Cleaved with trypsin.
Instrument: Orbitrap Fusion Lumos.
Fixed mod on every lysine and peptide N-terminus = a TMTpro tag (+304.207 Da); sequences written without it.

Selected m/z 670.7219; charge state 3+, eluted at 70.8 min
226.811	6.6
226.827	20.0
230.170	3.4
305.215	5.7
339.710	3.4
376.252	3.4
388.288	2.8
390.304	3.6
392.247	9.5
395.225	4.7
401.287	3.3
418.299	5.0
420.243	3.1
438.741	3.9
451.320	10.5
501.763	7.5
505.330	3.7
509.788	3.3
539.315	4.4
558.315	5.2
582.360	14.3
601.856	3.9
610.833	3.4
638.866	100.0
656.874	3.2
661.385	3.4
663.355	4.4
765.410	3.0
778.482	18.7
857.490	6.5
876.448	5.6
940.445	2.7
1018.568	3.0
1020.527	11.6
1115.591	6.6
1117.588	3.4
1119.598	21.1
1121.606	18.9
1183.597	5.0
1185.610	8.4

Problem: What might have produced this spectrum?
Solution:
#1 IENQSSGVIPVMK, very strong, 99%

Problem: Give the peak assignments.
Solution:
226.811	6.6 [unassigned]
226.827	20.0 [unassigned]
230.170	3.4 [unassigned]
305.215	5.7 [intact tag]
339.710	3.4 [unassigned]
376.252	3.4 [unassigned]
388.288	2.8 [unassigned]
390.304	3.6 [a1]
392.247	9.5 [unassigned]
395.225	4.7 [unassigned]
401.287	3.3 [unassigned]
418.299	5.0 [b1]
420.243	3.1 [unassigned]
438.741	3.9 [unassigned]
451.320	10.5 [y1]
501.763	7.5 [unassigned]
505.330	3.7 [unassigned]
509.788	3.3 [unassigned]
539.315	4.4 [unassigned]
558.315	5.2 [unassigned]
582.360	14.3 [y2]
601.856	3.9 [unassigned]
610.833	3.4 [unassigned]
638.866	100.0 [unassigned]
656.874	3.2 [unassigned]
661.385	3.4 [b3]
663.355	4.4 [unassigned]
765.410	3.0 [unassigned]
778.482	18.7 [y4]
857.490	6.5 [unassigned]
876.448	5.6 [unassigned]
940.445	2.7 [unassigned]
1018.568	3.0 [unassigned]
1020.527	11.6 [b7]
1115.591	6.6 [unassigned]
1117.588	3.4 [unassigned]
1119.598	21.1 [b8]
1121.606	18.9 [unassigned]
1183.597	5.0 [unassigned]
1185.610	8.4 [unassigned]

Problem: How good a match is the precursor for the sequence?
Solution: -1.9 ppm, based on a calculated m/z of 670.7232.

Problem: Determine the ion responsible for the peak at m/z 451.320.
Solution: m/z 451.320 corresponds to y1, i.e. the last residue (K), charge 1+.

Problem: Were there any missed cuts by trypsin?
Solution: No site was missed.